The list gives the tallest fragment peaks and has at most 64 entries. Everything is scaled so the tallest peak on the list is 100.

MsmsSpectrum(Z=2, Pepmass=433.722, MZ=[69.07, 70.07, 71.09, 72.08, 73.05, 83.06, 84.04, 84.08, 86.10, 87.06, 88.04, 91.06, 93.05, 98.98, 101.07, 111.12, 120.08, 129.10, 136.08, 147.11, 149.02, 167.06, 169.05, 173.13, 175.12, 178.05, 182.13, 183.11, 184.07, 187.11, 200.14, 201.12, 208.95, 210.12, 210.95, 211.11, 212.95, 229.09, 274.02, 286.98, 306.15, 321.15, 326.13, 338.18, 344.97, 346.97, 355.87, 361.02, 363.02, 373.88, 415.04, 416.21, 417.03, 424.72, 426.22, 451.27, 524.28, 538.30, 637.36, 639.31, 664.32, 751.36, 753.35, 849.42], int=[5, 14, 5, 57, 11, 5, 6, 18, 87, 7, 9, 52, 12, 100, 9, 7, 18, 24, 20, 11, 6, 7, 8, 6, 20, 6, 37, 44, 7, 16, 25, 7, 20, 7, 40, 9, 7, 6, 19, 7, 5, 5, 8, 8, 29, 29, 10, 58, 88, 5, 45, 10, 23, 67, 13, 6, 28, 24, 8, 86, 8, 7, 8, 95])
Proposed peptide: QVDVSYR (confidence 0.95)
Molecular formula: C37H59N11O13
Theoretical neutral mass: 865.4294 Da
Matched intensity: 25%
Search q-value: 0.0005
Protein: Cell shape-determining protein MreB (mreB, A0A1B2TXW2)
Precursor neutral mass: 865.429 Da
Order not fixed by the main ion series: Q1-V2, V4-S5
Peak annotations: 175.12 [y1]; 338.18 [y2]; 524.28 [y4]; 639.31 [y5]; 321.15 [y2-NH3]; 210.12 [b2-H2O]; 211.11 [b2-NH3]; 326.13 [b3-NH3]; 101.07 [a1]; 200.14 [a2]; 424.72 [precursor-H2O++]; 72.08 [imm. V]; 84.04 [imm. Q-NH3]; 88.04 [imm. D]; 136.08 [imm. Y]

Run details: organism=Flavobacterium johnsoniae. Recorded for this sample: strain: CJ1827 (streptomycin-resistant derivative of ATCC 17061); material: cell lysate; medium: Casitone Yeast Extract (CYE); extract: anti-GFP co-immunoprecipitation after DSSO cross-linking. Digestion enzyme: trypsin. The peptides were measured on Q Exactive Plus. Note that fragments of known charge are reported as if singly charged.